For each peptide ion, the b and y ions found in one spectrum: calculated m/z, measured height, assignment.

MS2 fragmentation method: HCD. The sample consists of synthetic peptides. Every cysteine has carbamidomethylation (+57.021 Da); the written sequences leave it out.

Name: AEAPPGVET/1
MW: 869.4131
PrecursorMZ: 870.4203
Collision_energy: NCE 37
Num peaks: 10
201.087 21 b2
249.108 3 y2
272.124 9 b3
348.177 2 y3
369.177 2 b4
405.198 1 y4
466.230 2 b5
502.251 42 y5
599.304 100 y6
622.320 3 b7

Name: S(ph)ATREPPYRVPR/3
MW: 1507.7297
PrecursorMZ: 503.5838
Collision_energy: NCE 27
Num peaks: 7
175.119 3 y1
272.172 2 y2
371.240 2 y3
394.232 1 y6^2
442.759 100 y7^2
507.280 4 y8^2
625.234 11 b5

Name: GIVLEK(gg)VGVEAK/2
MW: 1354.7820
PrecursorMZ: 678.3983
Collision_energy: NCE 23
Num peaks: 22
147.113 36 y1
171.113 23 b2
218.150 28 y2
270.181 76 b3
347.193 41 y3
383.265 20 b4
446.261 20 y4
503.282 73 y5
512.308 21 b5
543.811 91 y9^2
593.346 100 y10^2
602.351 45 y6
754.446 27 b6
844.489 60 y7
853.514 57 b7
910.536 13 b8
973.531 90 y8
1009.604 36 b9
1086.615 74 y9
1138.647 18 b10
1185.684 9 y10
1209.684 16 b11

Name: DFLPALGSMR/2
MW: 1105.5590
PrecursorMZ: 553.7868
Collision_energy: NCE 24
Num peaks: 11
263.103 51 b2
366.197 55 y7^2
376.187 13 b3
422.739 15 y8^2
450.213 8 y4
544.277 2 b5
563.297 4 y5
634.334 4 y6
657.361 1 b6
731.387 100 y7
844.471 6 y8

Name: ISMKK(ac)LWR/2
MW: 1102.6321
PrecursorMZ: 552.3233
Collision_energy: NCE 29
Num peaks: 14
175.119 10 y1
201.123 13 b2
361.198 11 y2
386.745 16 y5^2
452.265 40 y6^2
474.282 16 y3
495.781 100 y7^2
630.364 7 b5
644.388 34 y4
743.448 3 b6
772.483 24 y5
903.523 24 y6
929.528 3 b7
990.555 19 y7

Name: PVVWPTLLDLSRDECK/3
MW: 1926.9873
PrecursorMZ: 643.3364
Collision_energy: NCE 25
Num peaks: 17
197.128 28 b2
296.197 17 b3
307.143 3 y2
436.186 1 y3
454.219 3 y7^2
482.276 7 b4
624.816 2 y10^2
675.340 2 y11^2
723.867 80 y12^2
746.912 1 b13^2
811.433 2 b14^2
816.906 63 y13^2
866.440 100 y14^2
907.430 1 y7
915.975 14 y15^2
1022.457 2 y8
1446.726 2 y12

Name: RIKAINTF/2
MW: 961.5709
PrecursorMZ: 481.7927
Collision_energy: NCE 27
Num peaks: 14
166.086 64 y1
267.134 84 y2
270.192 9 b2
291.708 4 b5^2
348.729 16 b6^2
381.177 12 y3
398.287 15 b3
399.253 75 b7^2
469.325 21 b4
582.409 84 b5
693.393 4 y6
696.452 100 b6
797.499 9 b7
806.477 2 y7

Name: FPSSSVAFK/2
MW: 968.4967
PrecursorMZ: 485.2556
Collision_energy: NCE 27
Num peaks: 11
147.113 3 y1
245.128 9 b2
294.181 3 y2
332.160 1 b3
365.218 3 y3
411.721 100 y8^2
551.319 2 y5
638.351 7 y6
676.330 1 b7
725.383 36 y7
822.436 17 y8

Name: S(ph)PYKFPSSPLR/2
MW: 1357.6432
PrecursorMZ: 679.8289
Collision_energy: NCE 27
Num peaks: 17
175.119 6 y1
265.058 2 b2
385.256 4 y3
402.224 1 y7^2
428.122 13 b3
466.272 32 y8^2
472.288 3 y4
547.803 27 y9^2
556.217 9 b4
559.320 4 y5
596.330 54 y10^2
656.373 100 y6
703.285 11 b5
803.441 82 y7
931.536 62 y8
1094.599 4 y9
1184.539 1 b10

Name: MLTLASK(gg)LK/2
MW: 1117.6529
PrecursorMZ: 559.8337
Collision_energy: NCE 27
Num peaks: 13
147.113 14 y1
245.132 37 b2
260.197 7 y2
346.180 19 b3
437.771 10 y7^2
459.264 4 b4
494.313 7 y8^2
589.367 25 y4
660.404 63 y5
773.488 30 y6
859.471 6 b7
874.536 100 y7
987.620 11 y8

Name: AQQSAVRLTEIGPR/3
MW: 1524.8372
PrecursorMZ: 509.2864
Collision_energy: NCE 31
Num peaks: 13
200.103 11 b2
328.162 1 b3
329.193 2 y3
442.277 5 y4
471.280 3 y8^2
520.814 4 y9^2
556.333 7 y10^2
571.320 2 y5
599.849 36 y11^2
663.878 100 y12^2
672.367 2 y6
727.907 2 y13^2
785.452 1 y7

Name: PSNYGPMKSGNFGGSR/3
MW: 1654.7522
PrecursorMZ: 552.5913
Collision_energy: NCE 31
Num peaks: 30
175.119 13 y1
185.092 27 b2
262.135 2 y5^2
299.135 27 b3
319.172 4 y3
376.194 33 y4
438.208 2 b8^2
455.230 20 y9^2
462.198 11 b4
481.724 2 b9^2
510.234 3 b10^2
519.220 8 b5
520.751 6 y10^2
523.262 21 y5
567.256 2 b11^2
569.277 39 y11^2
597.788 95 y12^2
616.273 1 b6
637.305 13 y6
679.320 46 y13^2
694.327 28 y7
736.341 52 y14^2
747.313 5 b7
779.857 100 y15^2
781.359 73 y8
875.408 17 b8
909.454 16 y9
1040.494 6 y10
1137.547 5 y11
1194.568 5 y12

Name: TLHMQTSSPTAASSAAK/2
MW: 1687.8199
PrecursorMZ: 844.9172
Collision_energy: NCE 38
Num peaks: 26
147.113 16 y1
218.150 25 y2
289.187 11 y3
352.198 100 b3
376.219 17 y4
463.251 24 y5
483.238 15 b4
534.288 17 y6
542.758 3 b10^2
578.277 3 b11^2
605.325 9 y7
611.297 8 b5
613.795 3 b12^2
657.311 2 b13^2
712.345 6 b6
737.851 5 y15^2
799.377 5 b7
803.426 27 y9
886.409 9 b8
890.458 9 y10
977.490 13 y11
1078.537 16 y12
1084.509 2 b10
1155.546 2 b11
1206.596 7 y13
1337.637 10 y14